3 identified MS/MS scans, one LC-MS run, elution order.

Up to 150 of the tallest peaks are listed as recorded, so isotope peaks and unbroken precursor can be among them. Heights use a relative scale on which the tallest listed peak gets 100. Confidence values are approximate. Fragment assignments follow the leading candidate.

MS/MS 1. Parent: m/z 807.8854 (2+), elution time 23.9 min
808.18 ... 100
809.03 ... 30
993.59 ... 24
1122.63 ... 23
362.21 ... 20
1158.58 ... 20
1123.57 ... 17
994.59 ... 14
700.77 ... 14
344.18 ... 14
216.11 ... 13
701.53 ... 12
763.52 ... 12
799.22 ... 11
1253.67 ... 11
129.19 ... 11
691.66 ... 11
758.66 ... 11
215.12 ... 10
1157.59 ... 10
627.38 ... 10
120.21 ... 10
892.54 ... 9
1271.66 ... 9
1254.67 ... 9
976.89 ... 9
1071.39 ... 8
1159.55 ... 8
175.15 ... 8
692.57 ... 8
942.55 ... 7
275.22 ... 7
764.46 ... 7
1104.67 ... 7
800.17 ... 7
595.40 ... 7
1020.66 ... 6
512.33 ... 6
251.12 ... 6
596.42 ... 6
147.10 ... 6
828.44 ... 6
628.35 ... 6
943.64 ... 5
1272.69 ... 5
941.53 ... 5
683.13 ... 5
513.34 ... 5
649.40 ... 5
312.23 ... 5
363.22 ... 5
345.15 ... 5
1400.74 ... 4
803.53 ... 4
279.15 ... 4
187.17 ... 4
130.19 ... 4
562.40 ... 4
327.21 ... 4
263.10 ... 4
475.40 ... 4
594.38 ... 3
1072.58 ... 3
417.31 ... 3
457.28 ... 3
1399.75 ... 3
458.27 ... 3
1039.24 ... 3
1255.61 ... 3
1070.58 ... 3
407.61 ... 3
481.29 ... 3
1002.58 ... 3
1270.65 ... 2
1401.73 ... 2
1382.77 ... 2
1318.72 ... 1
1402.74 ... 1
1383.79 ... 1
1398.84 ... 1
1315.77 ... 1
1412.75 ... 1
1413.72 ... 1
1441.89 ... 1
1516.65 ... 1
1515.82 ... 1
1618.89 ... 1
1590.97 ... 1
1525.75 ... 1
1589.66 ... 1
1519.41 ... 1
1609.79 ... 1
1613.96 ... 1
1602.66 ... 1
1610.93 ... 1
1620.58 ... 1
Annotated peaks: y1 at 147.10 | y2 at 275.22 | y4 at 475.40 | y5 at 562.40 | y6 at 649.40 | y7 at 763.52 | y8 at 892.54 | y9 at 993.59 | y10 at 1122.63 | y11 at 1253.67 | y11 2+ at 627.38 | y12 at 1400.74 | y12 2+ at 700.77 | y13 2+ at 758.66 | b2 at 215.12 | b3 at 362.21 | y1-H2O at 129.19 | y4-H2O at 457.28 | y10-H2O at 1104.67 | y12-H2O at 1382.77 | b3-H2O at 344.18 | a2 at 187.17 | a5 at 594.38 | parent-H2O 2+ at 799.22 | immonium F at 120.21 | b3 M+1 at 363.22 | y7 M+1 at 764.46 | y9 M+1 at 994.59 | y10 M+1 at 1123.57 | y11 M+1 at 1254.67 | y12 M+1 at 1401.73
Proposed sequence: VDFMETENSSSIKK
Certainty: 99%
Protein match: RecQ-like DNA helicase BLM (Blm, O88700)
Residues: 1192-1205
Neutral mass: 1613.756 Da

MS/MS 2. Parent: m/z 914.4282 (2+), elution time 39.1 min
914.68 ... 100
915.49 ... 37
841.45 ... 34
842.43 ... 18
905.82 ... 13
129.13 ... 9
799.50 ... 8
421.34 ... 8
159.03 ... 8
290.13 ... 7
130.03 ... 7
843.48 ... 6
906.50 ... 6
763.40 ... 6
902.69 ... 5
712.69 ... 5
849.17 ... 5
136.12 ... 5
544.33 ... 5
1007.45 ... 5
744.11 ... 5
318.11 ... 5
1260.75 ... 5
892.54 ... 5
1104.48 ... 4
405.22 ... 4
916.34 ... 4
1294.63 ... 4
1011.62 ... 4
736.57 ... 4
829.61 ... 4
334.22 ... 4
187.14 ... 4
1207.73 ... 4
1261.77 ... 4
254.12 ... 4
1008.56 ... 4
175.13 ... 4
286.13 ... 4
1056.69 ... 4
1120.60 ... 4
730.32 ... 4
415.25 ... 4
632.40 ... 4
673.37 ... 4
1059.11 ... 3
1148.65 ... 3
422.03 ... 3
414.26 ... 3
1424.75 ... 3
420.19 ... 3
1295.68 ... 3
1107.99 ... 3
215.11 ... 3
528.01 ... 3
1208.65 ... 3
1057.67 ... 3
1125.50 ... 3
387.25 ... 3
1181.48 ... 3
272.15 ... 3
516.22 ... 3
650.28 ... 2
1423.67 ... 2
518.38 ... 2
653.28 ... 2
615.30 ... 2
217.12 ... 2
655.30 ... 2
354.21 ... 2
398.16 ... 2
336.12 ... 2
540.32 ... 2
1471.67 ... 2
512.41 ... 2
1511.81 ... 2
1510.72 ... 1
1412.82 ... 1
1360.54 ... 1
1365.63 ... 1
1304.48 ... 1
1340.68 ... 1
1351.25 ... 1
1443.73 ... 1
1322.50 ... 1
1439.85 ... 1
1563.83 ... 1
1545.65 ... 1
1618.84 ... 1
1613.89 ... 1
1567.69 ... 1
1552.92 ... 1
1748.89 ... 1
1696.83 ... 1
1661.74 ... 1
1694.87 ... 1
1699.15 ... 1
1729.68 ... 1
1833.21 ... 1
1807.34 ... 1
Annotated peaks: y6 at 763.40 | y7 at 892.54 | y8 at 1007.45 | y9 at 1120.60 | y10 at 1207.73 | y11 at 1294.63 | y12 at 1423.67 | y12 2+ at 712.69 | y13 at 1510.72 | y14 2+ at 849.17 | b2 at 318.11 | b3 at 405.22 | b14 2+ at 841.45 | y1-H2O at 129.13 | b3-H2O at 387.25 | b4-H2O at 516.22 | a2 at 290.13 | parent-H2O 2+ at 905.82 | immonium Y at 136.12 | immonium W at 159.03 | y8 M+1 at 1008.56 | y10 M+1 at 1208.65 | y11 M+1 at 1295.68 | y13 M+1 at 1511.81
Proposed sequence: MWSESSLDEPYEKVK
Certainty: 99%
Protein match: FERM domain-containing protein 4A (Frmd4a, Q8BIE6)
Residues: 596-610
Neutral mass: 1826.842 Da

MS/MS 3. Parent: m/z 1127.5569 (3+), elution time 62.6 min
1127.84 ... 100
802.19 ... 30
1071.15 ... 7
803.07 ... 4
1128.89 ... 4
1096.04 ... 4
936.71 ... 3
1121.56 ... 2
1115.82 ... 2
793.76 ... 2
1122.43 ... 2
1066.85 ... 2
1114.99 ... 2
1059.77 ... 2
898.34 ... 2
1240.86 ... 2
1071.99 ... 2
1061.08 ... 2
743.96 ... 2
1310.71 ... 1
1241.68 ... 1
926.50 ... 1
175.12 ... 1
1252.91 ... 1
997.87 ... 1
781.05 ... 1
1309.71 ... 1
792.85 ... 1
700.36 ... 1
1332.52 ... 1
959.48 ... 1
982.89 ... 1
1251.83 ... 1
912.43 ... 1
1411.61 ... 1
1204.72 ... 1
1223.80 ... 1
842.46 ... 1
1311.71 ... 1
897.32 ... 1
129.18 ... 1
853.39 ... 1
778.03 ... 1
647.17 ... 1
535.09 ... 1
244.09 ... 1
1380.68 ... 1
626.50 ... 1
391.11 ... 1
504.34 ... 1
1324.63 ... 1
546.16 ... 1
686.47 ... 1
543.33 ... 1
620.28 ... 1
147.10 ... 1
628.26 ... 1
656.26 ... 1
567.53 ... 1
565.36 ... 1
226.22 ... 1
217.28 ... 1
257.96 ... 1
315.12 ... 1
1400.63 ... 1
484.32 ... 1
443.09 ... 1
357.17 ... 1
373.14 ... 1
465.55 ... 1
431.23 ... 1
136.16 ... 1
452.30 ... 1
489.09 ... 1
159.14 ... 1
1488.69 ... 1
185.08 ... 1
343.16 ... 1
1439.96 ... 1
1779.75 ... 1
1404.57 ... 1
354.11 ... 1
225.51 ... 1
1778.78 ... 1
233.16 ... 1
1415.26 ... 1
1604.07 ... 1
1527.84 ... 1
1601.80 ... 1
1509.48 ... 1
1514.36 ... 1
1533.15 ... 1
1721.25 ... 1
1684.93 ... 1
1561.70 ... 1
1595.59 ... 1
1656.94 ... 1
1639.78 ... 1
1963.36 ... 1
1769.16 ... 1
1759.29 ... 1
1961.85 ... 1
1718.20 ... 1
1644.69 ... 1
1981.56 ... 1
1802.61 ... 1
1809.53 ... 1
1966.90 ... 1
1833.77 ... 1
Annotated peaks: y14 2+ at 802.19 | y17 2+ at 936.71 | y20 2+ at 1114.99 | y20 3+ at 743.96 | b7-H2O at 700.36 | parent-H2O 3+ at 1121.56
Proposed sequence: SSSEITLSECDVEEPGDPRGTRHPGVLPLFR
Certainty: 90%
Protein match: Signal-induced proliferation-associated 1-like protein 3 (Sipa1l3, G3X9J0)
Residues: 164-194
Neutral mass: 3379.649 Da

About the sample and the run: Taxonomy: Mus musculus. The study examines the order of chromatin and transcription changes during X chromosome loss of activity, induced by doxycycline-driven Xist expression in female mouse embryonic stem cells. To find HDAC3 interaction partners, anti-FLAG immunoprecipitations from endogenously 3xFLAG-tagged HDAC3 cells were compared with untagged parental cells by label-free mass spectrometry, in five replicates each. Digest: trypsin. MS instrument: Orbitrap Fusion | fragmentation: HCD. Fragment m/z values are accurate only to about 0.5.